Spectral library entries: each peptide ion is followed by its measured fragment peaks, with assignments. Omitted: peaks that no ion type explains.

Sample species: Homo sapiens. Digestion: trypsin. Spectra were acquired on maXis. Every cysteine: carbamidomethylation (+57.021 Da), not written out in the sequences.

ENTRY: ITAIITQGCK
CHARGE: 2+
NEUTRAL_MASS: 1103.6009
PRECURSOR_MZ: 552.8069
M/Z  INTENSITY  assignment
268.1690  16  b3-18
364.1660  11  y3
371.2680  11  a4
399.2650  6  b4
475.1930  5  y4-17
576.2510  5  y5-17
593.2710  61  y5
706.3590  100  y6
819.4390  21  y7
890.4760  81  y8
991.5270  33  y9
P(correct): 99%

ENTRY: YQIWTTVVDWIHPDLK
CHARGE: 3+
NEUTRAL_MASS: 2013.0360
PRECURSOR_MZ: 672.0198
M/Z  INTENSITY  assignment
260.1990  28  y2
292.1310  91  b2
472.2730  100  y4
609.3370  64  y5
611.3280  26  y10^2
675.3150  21  b5-17
861.9610  23  y14^2
1023.5180  27  y8
1122.5811  51  y9
1221.6490  35  y10
1423.7720  25  y12
1591.8070  42  y13-18
1609.8590  69  y13
P(correct): 99%